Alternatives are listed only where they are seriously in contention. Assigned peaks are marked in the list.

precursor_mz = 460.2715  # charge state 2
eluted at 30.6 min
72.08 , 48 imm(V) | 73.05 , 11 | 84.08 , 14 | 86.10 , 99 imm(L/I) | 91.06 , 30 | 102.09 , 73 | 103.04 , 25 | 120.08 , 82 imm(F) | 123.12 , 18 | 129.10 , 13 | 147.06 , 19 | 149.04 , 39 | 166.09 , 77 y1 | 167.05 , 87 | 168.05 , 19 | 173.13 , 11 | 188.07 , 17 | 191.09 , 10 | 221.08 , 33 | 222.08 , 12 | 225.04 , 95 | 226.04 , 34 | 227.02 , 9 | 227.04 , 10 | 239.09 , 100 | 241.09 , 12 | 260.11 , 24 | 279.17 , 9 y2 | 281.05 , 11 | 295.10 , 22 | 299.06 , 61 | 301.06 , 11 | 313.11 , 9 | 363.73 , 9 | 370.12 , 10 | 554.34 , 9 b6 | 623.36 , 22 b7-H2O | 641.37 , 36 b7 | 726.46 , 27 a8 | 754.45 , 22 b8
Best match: VARGVASLF - 40%; or VQRAVSLF - 30%; or NIARVSLF - 5%; or LNRSGIIF - 5%

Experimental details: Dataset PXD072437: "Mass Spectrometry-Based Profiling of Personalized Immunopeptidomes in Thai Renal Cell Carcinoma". The sample under study is from Homo sapiens. The peptides under study were measured in the absence of a protease digestion step. Acquisition was done on Q Exactive HF.